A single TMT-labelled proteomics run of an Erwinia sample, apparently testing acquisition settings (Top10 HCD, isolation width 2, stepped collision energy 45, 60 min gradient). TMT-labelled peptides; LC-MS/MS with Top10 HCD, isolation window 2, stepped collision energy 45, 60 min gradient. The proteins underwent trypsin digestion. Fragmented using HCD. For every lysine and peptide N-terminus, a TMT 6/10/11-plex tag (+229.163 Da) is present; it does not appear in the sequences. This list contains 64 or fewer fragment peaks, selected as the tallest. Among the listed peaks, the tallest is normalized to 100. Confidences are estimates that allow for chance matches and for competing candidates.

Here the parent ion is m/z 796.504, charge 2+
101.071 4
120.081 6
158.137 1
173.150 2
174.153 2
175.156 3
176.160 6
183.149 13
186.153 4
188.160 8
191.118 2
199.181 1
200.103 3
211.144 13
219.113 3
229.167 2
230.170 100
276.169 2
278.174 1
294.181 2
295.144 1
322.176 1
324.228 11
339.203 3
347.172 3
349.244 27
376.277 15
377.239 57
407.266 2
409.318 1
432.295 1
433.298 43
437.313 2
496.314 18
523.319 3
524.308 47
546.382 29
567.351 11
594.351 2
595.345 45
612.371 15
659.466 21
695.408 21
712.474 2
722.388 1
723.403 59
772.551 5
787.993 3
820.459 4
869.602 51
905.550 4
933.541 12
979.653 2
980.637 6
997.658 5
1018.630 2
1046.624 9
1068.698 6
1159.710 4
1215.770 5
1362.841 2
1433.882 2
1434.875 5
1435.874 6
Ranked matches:
* FFAQPILLGK 99%
Chemical formula: C73[13C]8H128N14[15N]2O16; Calculated mass: 1590.9903 Da; Backbone bonds with an ion: 9 of 9; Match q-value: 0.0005
Fragment ions:
m/z 101.071: imm. Q
m/z 120.081: imm. F
m/z 183.149: PI-CO internal
m/z 191.118: FA-CO internal
m/z 200.103: AQ internal
m/z 211.144: PI internal
m/z 219.113: FA internal
m/z 230.170: cleaved tag
m/z 324.228: PIL internal
m/z 339.203: QPI internal
m/z 347.172: FAQ internal
m/z 349.244: a1
m/z 376.277: y1
m/z 377.239: b1
m/z 433.298: y2
m/z 437.313: PILL internal
m/z 496.314: a2
m/z 524.308: b2
m/z 546.382: y3
m/z 567.351: a3
m/z 595.345: b3
m/z 659.466: y4
m/z 695.408: a4
m/z 723.403: b4
m/z 772.551: y5
m/z 787.993: prec-NH3²⁺
m/z 820.459: b5
m/z 869.602: y6
m/z 905.550: a6
m/z 933.541: b6
m/z 980.637: y7-NH3
m/z 997.658: y7
m/z 1018.630: a7
m/z 1046.624: b7
m/z 1068.698: y8
m/z 1159.710: b8
m/z 1215.770: y9